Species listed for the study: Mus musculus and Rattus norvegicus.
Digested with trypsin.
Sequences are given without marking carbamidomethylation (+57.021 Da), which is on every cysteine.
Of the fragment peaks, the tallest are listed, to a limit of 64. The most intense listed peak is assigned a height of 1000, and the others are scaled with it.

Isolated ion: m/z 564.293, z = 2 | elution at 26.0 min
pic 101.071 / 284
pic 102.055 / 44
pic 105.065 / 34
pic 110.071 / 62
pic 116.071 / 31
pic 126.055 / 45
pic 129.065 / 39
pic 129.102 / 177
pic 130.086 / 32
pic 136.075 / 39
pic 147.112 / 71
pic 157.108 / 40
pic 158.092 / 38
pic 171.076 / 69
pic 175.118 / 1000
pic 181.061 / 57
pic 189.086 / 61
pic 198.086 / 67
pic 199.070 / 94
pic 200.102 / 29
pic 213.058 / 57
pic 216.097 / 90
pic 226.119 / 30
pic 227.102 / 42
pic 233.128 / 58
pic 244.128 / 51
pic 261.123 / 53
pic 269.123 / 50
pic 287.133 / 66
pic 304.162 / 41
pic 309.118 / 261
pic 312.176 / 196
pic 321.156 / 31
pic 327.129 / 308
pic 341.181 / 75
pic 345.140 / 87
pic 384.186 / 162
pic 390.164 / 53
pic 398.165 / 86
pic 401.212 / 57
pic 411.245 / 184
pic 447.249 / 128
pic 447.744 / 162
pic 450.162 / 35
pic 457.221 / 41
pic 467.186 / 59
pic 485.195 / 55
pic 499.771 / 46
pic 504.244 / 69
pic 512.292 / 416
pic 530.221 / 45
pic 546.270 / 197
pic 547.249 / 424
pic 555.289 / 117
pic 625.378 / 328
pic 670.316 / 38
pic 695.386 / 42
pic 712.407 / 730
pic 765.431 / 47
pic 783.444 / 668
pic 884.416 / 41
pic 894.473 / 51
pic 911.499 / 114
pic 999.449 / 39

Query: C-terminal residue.
Arginine [R].

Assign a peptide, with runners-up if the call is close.
ESQASLTVHR (0.99)

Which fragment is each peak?
| m/z | ion |
|---|---|
| 175.12 | y1 |
| 712.41 | y6 |
| 783.44 | y7 |
| 512.29 | y4 |
| 625.38 | y5 |
| 327.13 | b3-H2O |
| 101.07 | Imm-Q |
| 312.18 | y2 |
| 411.25 | y3 |
| 447.74 | y8-NH3^2 |
| 447.25 | y8-H2O^2 |
| 555.29 | parent-H2O^2 |
| 911.50 | y8 |
| 199.07 | b2-H2O |
| 216.10 | internal SQ |
| 345.14 | b3 |
| 398.17 | b4-H2O |
| 198.09 | internal SQ-H2O |
| 287.13 | internal SQA |
| 110.07 | Imm-H |
| 189.09 | a2 |
| 485.20 | b5-H2O |
| 894.47 | y8-NH3 |
| 269.12 | internal SQA-H2O |
| 765.43 | y7-H2O |
| 499.77 | y9^2 |
| 102.06 | a1 |
| 695.39 | y6-NH3 |
| 157.11 | y1-H2O |
| 158.09 | y1-NH3 |
| 200.10 | internal QA |

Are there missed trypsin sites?
Zero missed sites.

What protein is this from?
Microtubule-associated tumor suppressor candidate 2 homolog (Mtus2, Q3UHD3, Mus musculus), residues 97 to 106.

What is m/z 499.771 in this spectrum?
Peak m/z 499.771 -> y9^2: the last 9 residues (SQASLTVHR), charge 2+.

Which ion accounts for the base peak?
Peak m/z 175.118 -> y1: the last residue (R), charge 1+.